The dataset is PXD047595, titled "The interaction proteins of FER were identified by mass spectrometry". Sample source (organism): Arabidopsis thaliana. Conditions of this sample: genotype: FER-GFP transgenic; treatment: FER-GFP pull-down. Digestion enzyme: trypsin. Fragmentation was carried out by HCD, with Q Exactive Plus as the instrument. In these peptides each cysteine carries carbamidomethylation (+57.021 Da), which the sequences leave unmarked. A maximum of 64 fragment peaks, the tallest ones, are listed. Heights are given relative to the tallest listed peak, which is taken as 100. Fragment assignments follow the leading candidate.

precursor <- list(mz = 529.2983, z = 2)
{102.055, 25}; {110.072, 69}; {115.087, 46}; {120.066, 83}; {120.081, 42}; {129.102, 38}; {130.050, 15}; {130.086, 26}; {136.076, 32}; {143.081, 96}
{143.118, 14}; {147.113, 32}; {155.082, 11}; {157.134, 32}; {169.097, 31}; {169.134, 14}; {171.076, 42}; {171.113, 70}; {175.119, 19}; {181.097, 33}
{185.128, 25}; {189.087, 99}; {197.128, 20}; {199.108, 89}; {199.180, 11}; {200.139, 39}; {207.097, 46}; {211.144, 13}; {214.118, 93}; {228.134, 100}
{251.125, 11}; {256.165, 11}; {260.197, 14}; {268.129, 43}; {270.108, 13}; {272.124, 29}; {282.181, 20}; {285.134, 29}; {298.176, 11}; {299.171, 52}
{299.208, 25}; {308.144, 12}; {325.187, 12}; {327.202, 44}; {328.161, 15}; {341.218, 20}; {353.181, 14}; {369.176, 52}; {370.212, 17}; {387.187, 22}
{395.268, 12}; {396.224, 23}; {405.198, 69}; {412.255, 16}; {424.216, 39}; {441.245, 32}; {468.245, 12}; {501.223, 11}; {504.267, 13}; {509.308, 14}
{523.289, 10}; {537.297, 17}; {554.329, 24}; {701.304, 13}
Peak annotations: 102.055 -> y(1)-H2O, 115.087 -> a(2), 120.066 -> y(1), 143.081 -> b(2), 189.087 -> y(2)-H2O, 207.097 -> y(2), 214.118 -> b(3), 256.165 -> internal-AAL, 298.176 -> internal-VPT, 299.171 -> internal-ALN, 299.208 -> a(4), 308.144 -> y(3), 327.202 -> b(4), 341.218 -> internal-LNI, 387.187 -> y(4)-H2O, 405.198 -> y(4), 412.255 -> internal-ALNI, 424.216 -> b(5)-NH3, 441.245 -> b(5), 504.267 -> y(5), 537.297 -> b(6)-NH3, 554.329 -> b(6)
First choice: AAALNIVPTST
Est. probability: 99%
Modifications: none
Molecular formula: C46H80N12O16
Calculated monoisotopic mass: 1056.5815 Da
Intensity explained: 43%
Peptide ends: one end was not made by the enzyme
Residues the ladder does not order: none